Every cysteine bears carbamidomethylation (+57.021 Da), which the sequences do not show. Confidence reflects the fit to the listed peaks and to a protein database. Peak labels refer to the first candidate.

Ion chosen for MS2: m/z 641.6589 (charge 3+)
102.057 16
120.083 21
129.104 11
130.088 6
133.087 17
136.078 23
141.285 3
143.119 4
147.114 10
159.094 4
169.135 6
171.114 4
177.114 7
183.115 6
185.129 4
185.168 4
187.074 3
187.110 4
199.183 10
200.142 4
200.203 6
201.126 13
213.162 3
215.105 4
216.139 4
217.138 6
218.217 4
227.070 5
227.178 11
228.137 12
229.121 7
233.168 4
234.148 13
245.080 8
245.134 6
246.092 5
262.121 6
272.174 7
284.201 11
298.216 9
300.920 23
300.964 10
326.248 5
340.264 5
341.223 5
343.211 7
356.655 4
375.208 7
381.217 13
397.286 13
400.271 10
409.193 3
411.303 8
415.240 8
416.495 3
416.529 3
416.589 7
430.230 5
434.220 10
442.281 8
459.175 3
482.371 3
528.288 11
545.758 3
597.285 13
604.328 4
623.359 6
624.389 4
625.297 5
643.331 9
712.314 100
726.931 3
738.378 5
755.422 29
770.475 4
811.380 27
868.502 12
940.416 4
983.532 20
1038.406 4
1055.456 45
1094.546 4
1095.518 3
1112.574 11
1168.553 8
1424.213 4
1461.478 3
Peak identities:
y1 +K 147.114
y2 +S 234.148
y3 +F 381.217
y4 +F 528.288
y6 +LN 755.422
y7 +L 868.502
y8 +D 983.532
y9 +E 1112.574
b4 434.220
b5 +Y 597.285
b6 +D 712.314
b7 +V 811.380
b9 +ED 1055.456
y1-H2O 129.104
y1-NH3 130.088
y2-H2O 216.139
internal DV-CO 187.110
internal LL-CO 199.183
internal LN-CO 200.142
internal VE-CO 201.126
internal DV 215.105
internal ED-H2O 227.070
internal LL 227.178
internal LN 228.137
internal VE 229.121
internal ED 245.080
internal NF 262.121
internal LLN 341.223
internal LNF 375.208
internal NFF 409.193
internal DVED 459.175
imm E 102.057
imm F 120.083
imm Y 136.078
Candidate peptides:
- RGYGYDVEDLLNFFSK, 99%
Elemental formula: C89H127N21O27
Calculated mass: 1921.9210 Da
Explained intensity: 61%
Bond coverage: 11 of 15
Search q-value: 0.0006
Measured neutral mass: 1921.955 Da
Order not shown by the fragments: R1-G4, L11-N12

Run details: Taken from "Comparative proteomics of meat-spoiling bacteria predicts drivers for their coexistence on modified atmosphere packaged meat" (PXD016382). Conditions of this sample: material: bacterial cells; medium: meat simulation medium; time: exponential growth phase. The digestion used trypsin. How were the spectra acquired? On Q Exactive HF-X, using HCD.